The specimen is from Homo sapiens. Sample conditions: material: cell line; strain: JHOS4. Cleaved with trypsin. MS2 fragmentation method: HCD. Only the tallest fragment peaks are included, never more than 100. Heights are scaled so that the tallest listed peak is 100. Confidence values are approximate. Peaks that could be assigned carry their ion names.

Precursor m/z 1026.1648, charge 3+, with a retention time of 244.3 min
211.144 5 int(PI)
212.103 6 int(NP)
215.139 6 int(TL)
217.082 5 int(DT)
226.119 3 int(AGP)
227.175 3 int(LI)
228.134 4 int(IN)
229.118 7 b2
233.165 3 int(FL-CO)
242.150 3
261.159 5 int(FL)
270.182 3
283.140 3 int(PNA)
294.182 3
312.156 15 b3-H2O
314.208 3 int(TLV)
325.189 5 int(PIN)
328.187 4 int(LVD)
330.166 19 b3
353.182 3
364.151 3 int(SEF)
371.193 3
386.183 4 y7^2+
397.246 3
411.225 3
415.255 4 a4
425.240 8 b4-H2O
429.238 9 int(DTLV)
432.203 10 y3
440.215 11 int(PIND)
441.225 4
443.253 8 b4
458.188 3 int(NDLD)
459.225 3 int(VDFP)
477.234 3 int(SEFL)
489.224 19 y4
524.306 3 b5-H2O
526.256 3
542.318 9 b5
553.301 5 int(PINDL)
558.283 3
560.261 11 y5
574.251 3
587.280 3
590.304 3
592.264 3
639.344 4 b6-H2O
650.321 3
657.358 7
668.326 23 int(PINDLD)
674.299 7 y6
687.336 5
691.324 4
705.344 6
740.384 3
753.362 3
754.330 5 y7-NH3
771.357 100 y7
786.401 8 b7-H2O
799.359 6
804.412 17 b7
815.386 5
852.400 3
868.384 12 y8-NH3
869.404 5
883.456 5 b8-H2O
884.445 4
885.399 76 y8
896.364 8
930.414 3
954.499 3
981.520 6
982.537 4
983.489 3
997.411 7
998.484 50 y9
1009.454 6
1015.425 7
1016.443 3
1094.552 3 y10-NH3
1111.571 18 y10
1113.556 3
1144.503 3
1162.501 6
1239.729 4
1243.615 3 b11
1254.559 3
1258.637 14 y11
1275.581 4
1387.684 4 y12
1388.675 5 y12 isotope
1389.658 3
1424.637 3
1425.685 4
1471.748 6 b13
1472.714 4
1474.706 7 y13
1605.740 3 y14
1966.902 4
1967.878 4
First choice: LDTLVDFPINDLDMSEFLINPNAGPC(+57.02)R
Confidence: firm, 99%
Calculated monoisotopic mass: 3075.4682 Da; Protein match: Ubiquitin carboxyl-terminal hydrolase 15 (USP15, Q9Y4E8); Position in protein: 848-874; Precursor neutral mass: 3075.473 Da; Residues the ladder does not order: L1-D2, D6-F7, P8-D11, L12-D13, P25-R27